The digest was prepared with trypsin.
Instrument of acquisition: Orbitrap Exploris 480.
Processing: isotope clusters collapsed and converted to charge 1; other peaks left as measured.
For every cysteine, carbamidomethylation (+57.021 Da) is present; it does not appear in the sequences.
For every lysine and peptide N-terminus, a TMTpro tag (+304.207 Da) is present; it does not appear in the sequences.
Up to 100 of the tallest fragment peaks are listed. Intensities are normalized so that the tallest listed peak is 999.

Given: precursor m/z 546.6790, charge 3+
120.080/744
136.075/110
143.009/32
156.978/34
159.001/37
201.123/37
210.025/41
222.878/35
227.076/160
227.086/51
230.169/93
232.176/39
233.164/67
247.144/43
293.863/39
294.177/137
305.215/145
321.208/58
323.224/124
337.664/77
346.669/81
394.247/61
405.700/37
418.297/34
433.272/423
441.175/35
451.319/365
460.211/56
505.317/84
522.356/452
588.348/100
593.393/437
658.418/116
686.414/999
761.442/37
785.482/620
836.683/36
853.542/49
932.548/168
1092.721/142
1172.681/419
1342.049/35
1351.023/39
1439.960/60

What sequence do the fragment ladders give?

For precursor m/z 546.6790 and charge 3+: neutral mass 1637.015 Da.

Reading from the C-terminal end, the y series starts at water plus a proton (19.018):
y1 451.319: +432.301 = K(+304.21)
y2 522.356: +71.037 = A
y3 593.393: +71.037 = A
y5 853.542: +260.149 = a gap (could be F + L/I, in either order)
Step from the final y ion to the whole peptide (MH+): 784.48 = a gap that this step does not resolve

b ladder from the N-terminus, baseline proton = 1.007:
b1 433.272: +432.265 = Q with the terminal +304.21
b(n) 686.414: +253.142 = a gap (could be P + R, in either order)
b(n) 785.482: +99.068 = V
b(n) 932.548: +147.066 = F

Joining the ladders at b 932.548 and y 593.393: 113.09 = L/I

That gives Q<gap 253.142>VFLAAK; these steps do not settle the rest. L is written for L/I.

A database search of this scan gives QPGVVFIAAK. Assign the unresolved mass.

PGV weighs 253.143, for the gap of 253.142.
Total: 1637.016 Da calculated, 1637.015 Da from the precursor.

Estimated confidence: 99%
Marked peaks: 120.080 (immonium F); 247.144 (int(VF)); 305.215 (whole tag); 433.272 (b1); 451.319 (y1); 522.356 (y2); 593.393 (y3); 658.418 (a4); 686.414 (b4); 785.482 (b5); 853.542 (y5); 932.548 (b6)